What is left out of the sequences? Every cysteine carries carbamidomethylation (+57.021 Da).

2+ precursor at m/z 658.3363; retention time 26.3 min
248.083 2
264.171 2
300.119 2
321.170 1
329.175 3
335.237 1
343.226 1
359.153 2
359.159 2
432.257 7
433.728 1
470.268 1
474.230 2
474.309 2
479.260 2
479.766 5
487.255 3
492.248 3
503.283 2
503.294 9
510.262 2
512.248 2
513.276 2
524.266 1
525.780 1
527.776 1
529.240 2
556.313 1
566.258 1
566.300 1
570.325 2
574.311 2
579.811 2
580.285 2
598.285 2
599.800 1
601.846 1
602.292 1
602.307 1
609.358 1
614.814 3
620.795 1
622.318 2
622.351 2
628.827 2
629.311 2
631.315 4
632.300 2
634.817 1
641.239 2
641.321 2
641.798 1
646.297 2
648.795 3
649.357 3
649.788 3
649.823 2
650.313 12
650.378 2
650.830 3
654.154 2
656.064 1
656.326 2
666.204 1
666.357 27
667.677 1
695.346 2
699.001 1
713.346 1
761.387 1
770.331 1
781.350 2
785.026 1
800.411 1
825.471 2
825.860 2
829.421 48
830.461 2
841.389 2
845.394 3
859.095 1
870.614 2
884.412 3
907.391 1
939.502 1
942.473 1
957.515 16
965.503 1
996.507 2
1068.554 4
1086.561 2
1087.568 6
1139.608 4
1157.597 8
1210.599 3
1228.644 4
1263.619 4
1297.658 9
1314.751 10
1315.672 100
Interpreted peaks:
432.257	y4
503.294	y5 +A
666.357	y6 +Y
829.421	y7 +Y
957.515	y8 +K
479.260	y8++
1086.561	y9 +E
1157.597	y10 +A
1228.644	y11 +A
614.814	y11++
359.153	b4
487.255	b5 +K
650.313	b6 +Y
884.412	b8 +YA
939.502	y8-H2O
1068.554	y9-H2O
632.300	b6-H2O
622.318	a6
649.823	precursor-NH3++
1315.672	precursor
492.248	internal-AEKY
Ranked matches:
- SAAEKYYASIGR [99%]
Elemental formula: C58H90N16O19
Mass error: +0.9 ppm
Intensity explained: 61%
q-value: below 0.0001

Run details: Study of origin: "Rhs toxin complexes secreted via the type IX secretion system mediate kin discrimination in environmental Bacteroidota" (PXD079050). The biological material was derived from Chryseobacterium nematophagum. The sample: material: culture supernatant (secreted proteins); time: overnight culture; extract: TCA precipitation. Digestion enzyme: trypsin. Data acquired on timsTOF HT.